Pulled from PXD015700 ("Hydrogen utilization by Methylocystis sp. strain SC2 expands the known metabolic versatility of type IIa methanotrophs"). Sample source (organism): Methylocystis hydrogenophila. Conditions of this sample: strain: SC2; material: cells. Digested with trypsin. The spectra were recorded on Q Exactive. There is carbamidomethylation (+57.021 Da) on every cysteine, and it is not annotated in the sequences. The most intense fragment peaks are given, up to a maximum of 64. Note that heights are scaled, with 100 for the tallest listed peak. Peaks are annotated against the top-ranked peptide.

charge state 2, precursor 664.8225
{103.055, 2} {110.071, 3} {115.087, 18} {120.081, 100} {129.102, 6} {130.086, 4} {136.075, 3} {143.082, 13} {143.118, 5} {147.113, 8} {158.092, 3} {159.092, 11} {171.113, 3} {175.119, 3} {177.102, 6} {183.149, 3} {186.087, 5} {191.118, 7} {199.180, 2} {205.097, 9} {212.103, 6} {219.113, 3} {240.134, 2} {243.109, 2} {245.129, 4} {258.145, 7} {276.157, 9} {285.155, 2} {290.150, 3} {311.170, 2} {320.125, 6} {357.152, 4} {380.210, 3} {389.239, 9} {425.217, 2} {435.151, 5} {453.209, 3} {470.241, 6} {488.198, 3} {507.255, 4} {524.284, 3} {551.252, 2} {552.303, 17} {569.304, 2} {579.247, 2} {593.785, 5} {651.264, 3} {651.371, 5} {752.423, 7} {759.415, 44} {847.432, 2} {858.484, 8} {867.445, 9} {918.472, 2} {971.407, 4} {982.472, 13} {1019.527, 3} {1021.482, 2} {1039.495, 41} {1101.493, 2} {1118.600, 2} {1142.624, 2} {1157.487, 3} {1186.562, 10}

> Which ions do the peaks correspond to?
* 147.11 = y1
* 276.16 = y2
* 389.24 = y3
* 552.30 = y4
* 651.37 = y5
* 752.42 = y6
* 867.45 = y7
* 982.47 = y8
* 1039.50 = y9
* 1186.56 = y10
* 593.79 = y10++
* 143.08 = b2
* 290.15 = b3
* 129.10 = y1-H2O
* 130.09 = y1-NH3
* 258.15 = y2-H2O
* 425.22 = y7-H2O++
* 1021.48 = y9-H2O
* 115.09 = a2
* 177.10 = internal FG-CO
* 191.12 = internal AF-CO
* 205.10 = internal FG
* 219.11 = internal AF
* 320.13 = internal FGD
* 435.15 = internal FGDD
* 120.08 = immonium F
* 136.08 = immonium Y

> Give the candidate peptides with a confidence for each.
AAFGDDTVYIEK (almost certain, 99%)
Probable co-eluting peptide: NAGNLVPPYGAVR [z=2] - y1 175.12, b2 186.09, b3 243.11, b4 357.15, b6 569.30, y7 759.42, y8 858.48, y11 1142.62